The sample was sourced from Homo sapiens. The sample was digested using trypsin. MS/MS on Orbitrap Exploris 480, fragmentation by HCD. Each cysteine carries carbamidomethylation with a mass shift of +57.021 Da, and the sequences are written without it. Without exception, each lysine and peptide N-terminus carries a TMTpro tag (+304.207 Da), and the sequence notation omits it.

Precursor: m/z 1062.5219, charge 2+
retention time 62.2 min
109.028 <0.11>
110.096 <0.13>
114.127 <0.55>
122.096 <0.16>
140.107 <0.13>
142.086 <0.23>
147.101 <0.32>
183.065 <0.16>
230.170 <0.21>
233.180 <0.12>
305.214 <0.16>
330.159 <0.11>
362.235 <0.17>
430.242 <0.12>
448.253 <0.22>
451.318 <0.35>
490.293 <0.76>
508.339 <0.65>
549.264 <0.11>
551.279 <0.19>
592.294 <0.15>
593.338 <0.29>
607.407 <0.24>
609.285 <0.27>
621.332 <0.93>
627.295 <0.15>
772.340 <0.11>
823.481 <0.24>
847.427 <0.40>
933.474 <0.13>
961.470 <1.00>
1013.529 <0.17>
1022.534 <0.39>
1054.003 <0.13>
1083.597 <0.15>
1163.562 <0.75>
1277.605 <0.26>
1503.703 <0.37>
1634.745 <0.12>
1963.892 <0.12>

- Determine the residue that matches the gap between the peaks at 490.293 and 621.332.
  Peak-to-peak difference 131.039; matches methionine (M), residue mass 131.040.

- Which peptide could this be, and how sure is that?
  1. GQMPENPY[+79.9663]SEVGK [99%]

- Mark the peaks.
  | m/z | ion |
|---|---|
| 451.32 | y1 |
| 508.34 | y2 |
| 607.41 | y3 |
| 823.48 | y5 |
| 1163.56 | y7 |
| 1277.61 | y8 |
| 1503.70 | y10 |
| 1634.75 | y11 |
| 362.24 | b1 |
| 490.29 | b2 |
| 621.33 | b3 |
| 847.43 | b5 |
| 961.47 | b6 |
| 593.34 | a3 |
| 933.47 | a6 |
| 1013.53 | parent-H3PO4^2+ |
| 1054.00 | parent-NH3^2+ |
| 305.21 | cleaved tag |